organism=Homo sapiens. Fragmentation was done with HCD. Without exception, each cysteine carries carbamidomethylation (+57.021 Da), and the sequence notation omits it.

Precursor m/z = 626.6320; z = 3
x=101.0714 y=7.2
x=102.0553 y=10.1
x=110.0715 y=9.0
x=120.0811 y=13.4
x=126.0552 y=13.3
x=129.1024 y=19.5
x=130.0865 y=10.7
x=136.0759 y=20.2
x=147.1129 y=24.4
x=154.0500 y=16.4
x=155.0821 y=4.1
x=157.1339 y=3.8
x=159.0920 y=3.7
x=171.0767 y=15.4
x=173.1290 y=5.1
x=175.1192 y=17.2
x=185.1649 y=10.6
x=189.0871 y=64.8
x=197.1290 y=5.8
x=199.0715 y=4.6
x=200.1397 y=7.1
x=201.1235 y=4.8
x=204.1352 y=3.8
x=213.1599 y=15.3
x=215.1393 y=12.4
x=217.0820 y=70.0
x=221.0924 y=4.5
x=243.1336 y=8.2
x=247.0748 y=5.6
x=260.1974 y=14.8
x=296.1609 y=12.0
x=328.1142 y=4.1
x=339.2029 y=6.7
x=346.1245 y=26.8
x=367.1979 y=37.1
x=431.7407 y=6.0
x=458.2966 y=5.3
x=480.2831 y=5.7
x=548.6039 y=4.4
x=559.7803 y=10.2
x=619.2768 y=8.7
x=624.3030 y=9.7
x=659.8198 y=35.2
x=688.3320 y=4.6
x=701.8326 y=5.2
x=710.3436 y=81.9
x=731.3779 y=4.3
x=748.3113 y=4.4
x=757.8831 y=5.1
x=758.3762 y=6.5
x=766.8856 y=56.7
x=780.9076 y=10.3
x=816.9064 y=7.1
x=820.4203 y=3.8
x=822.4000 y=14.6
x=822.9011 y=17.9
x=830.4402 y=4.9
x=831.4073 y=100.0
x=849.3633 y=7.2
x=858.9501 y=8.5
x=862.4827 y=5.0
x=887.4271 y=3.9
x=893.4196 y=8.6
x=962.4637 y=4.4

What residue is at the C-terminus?
Arginine, i.e. R.

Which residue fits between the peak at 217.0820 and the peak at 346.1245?
A gap of 129.0425 fits glutamate (E), residue mass 129.0426.

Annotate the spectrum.
102.0553 is imm. E | 110.0715 is imm. H | 120.0811 is imm. F | 175.1192 is y1 | 189.0871 is a2 | 197.1290 is int LT-H2O | 199.0715 is b2-H2O | 215.1393 is int LT | 217.0820 is b2 | 243.1336 is int EL | 328.1142 is b3-H2O | 346.1245 is b3 | 559.7803 is y8++ | 619.2768 is y4 | 624.3030 is y9++ | 659.8198 is y10++ | 701.8326 is y11-NH3++ | 710.3436 is y11++ | 757.8831 is y12-H2O++ | 758.3762 is y12-NH3++ | 766.8856 is y12++ | 822.4000 is y13-H2O++ | 822.9011 is y13-NH3++ | 831.4073 is y13++ | 849.3633 is y6

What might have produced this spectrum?
SEELTAERITEFCHR (very high, 99%)

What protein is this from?
Protein disulfide-isomerase (P4HB, P07237), residues 331 to 345.

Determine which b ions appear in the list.
b2 and b3.

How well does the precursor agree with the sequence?
The calculated value is m/z 626.6319, and the resulting error is +0.2 ppm.

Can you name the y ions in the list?
y1, y4, y6, y8, y9, y10, y11, y12 and y13.